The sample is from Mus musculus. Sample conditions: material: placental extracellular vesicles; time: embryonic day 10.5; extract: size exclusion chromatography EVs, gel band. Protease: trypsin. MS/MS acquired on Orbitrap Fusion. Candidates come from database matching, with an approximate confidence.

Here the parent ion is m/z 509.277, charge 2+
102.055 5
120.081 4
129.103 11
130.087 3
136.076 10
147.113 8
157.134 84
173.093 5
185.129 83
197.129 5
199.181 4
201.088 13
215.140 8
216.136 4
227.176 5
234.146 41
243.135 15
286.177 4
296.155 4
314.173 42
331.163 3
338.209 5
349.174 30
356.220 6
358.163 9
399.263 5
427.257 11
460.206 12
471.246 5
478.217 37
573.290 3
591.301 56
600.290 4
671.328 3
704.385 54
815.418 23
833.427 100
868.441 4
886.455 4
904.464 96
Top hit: IAELLEDSK (confidence 0.99)
Formula: C44H76N10O17
Monoisotopic mass: 1016.5390 Da
Intensity explained: 96%
Cleavages seen: 8 of 8
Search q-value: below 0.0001
Protein's organism: Mus musculus
Residues the ladder does not order: none
Peak identities: 147.113: y(1) +K; 234.146: y(2) +S; 349.174: y(3) +D; 478.217: y(4) +E; 591.301: y(5) +L; 296.155: y(5)^2; 704.385: y(6) +L; 833.427: y(7) +E; 904.464: y(8) +A; 185.129: b(2) +IA; 314.173: b(3) +E; 427.257: b(4) +L; 129.103: y(1)-H2O; 130.087: y(1)-NH3; 216.136: y(2)-H2O; 331.163: y(3)-H2O; 460.206: y(4)-H2O; 573.290: y(5)-H2O; 815.418: y(7)-H2O; 886.455: y(8)-H2O; 157.134: a(2); 286.177: a(3); 399.263: a(4); 173.093: internal AE-CO; 199.181: internal LL-CO; 201.088: internal AE; 215.140: internal EL-CO; 227.176: internal LL; 243.135: internal EL; 338.209: internal ELL-H2O; 356.220: internal ELL; 358.163: internal LED; 471.246: internal LLED; 102.055: imm. E